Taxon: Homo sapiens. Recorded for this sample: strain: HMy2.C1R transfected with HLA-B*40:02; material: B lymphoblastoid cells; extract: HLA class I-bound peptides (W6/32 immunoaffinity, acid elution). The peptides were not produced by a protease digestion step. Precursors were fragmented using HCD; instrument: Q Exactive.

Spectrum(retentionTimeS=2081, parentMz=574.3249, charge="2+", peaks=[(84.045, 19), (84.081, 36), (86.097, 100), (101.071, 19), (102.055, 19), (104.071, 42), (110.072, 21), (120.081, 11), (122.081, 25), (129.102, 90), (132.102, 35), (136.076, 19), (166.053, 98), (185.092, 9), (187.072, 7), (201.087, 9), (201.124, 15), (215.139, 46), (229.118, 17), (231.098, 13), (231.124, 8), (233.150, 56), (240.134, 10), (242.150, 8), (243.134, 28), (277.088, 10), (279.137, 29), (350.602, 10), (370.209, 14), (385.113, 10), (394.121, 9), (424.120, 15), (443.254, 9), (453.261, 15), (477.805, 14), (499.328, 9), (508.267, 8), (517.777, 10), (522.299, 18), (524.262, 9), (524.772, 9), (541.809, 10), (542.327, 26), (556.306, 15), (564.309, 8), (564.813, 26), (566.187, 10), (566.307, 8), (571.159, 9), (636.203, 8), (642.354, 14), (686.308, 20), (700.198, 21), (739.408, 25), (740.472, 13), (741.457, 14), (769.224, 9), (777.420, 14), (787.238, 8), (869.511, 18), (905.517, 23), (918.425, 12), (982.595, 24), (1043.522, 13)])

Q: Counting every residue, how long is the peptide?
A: Number of residues: 9.

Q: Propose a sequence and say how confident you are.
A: LEKKLEQIM[Oxidation]
Confidence: confident

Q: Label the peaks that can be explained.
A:
m/z 84.045: imm E-H2O
m/z 84.081: imm K-NH3
m/z 86.097: imm L/I
m/z 101.071: imm Q
m/z 102.055: imm E
m/z 166.053: y1
m/z 215.139: a2
m/z 243.134: b2
m/z 279.137: y2
m/z 453.261: y7^2+
m/z 499.328: b4
m/z 517.777: y8^2+
m/z 542.327: precursor-CH4SO^2+
m/z 741.457: b6
m/z 777.420: y6
m/z 869.511: b7
m/z 905.517: y7
m/z 982.595: b8